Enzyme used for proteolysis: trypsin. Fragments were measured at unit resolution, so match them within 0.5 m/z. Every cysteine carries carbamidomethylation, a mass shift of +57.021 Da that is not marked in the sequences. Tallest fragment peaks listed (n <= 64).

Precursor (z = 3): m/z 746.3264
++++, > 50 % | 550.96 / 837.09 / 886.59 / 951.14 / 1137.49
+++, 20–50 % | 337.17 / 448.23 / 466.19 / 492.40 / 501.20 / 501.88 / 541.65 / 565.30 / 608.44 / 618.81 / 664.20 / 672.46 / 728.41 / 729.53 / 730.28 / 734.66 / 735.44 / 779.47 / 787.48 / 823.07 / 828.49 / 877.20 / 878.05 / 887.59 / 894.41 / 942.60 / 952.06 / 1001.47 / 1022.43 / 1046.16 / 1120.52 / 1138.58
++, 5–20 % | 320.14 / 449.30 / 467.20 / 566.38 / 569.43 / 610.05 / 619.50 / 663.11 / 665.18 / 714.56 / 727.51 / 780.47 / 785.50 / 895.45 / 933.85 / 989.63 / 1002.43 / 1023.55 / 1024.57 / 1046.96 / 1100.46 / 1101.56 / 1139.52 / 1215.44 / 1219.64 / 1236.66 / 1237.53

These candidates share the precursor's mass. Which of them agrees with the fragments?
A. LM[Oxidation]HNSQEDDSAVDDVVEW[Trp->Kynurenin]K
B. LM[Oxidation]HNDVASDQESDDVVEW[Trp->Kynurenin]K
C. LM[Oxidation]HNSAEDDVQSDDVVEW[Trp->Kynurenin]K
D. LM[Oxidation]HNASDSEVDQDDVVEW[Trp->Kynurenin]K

Answer: D

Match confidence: 0.85
Matched peaks: {"886.59": "b16 2+", "951.14": "b17 2+", "837.09": "b15 2+", "1137.49": "y9", "550.96": "b10 2+", "565.30": "y4", "608.44": "b11 2+", "466.19": "y3", "894.41": "y7", "787.48": "b14 2+", "729.53": "b13 2+", "1001.47": "b9", "1046.16": "b18 2+", "337.17": "y2", "1138.58": "y9 iso1", "1022.43": "y8", "618.81": "y10 2+", "672.46": "b12 2+", "501.20": "b9 2+", "492.40": "b9-H2O 2+", "779.47": "y6", "1002.43": "b9 iso1", "566.38": "y4 iso1", "1236.66": "y10", "569.43": "y9 2+", "1100.46": "b10", "895.45": "y7 iso1", "780.47": "y6 iso1", "1237.53": "y10 iso1", "467.20": "y3 iso1", "1215.44": "b11", "1023.55": "y8 iso1", "1101.56": "b10 iso1", "320.14": "y2-NH3"}